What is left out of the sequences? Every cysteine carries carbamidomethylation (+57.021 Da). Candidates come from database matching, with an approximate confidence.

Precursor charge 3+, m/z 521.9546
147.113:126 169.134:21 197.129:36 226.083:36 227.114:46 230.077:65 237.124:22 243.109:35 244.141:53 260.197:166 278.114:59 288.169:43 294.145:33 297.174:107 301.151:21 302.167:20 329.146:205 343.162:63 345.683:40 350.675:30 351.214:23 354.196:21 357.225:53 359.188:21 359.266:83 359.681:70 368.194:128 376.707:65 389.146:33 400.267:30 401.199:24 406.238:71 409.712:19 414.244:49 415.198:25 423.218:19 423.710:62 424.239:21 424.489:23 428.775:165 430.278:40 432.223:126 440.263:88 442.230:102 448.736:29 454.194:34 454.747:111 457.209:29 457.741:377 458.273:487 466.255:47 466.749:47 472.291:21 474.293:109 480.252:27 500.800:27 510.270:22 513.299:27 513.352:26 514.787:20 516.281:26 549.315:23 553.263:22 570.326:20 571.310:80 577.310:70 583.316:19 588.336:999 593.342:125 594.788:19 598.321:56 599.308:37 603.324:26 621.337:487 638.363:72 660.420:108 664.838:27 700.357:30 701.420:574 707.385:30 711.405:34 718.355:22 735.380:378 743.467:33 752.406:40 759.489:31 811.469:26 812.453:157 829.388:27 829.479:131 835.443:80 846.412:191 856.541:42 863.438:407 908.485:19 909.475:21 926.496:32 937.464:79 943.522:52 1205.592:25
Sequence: SRLTYNQINDVIK
Conf.: 99%
Modified residues: none | Formula: C68H114N20O22 | Matched intensity: 72% | Bonds covered: 11 of 12 | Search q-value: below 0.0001 | Observed mass: 1562.842 Da | Order taken from the database: S1-R2
Peak identities:
ion	m/z
y1	147.11
b2-NH3	227.11
internal-ND	230.08
internal-NQ	243.11
b2	244.14
y2	260.20
internal-YN	278.11
b5-H2O++	302.17
internal-NDV	329.15
internal-IND	343.16
y6++	351.21
b3	357.23
b6-H2O++	359.19
y3	359.27
b6-NH3++	359.68
b6++	368.19
y7-H2O++	406.24
b7-H2O++	423.22
b7-NH3++	423.71
a4	430.28
b7++	432.22
b4-H2O	440.26
internal-INDV	442.23
b4	458.27
y4	474.29
b8-NH3++	480.25
prec-NH3+++	516.28
y5-H2O	570.33
y5-NH3	571.31
y5	588.34
a5	593.34
b10-NH3++	594.79
b5-H2O	603.32
b5	621.34
y6	701.42
a6	707.39
b6-NH3	718.36
b6	735.38
y7-H2O	811.47
y7-NH3	812.45
y7	829.48
a7	835.44
b7-NH3	846.41
b7	863.44
y8-NH3	926.50
y8	943.52
b10	1205.59

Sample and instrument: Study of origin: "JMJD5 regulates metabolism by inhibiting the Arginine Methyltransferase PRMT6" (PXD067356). The study's record names Homo sapiens and Mus musculus. The sample: genotype: JMJD5 catalytically dead mutant. Protease used: trypsin. The instrument was Orbitrap Fusion Lumos, and the fragmentation method was HCD.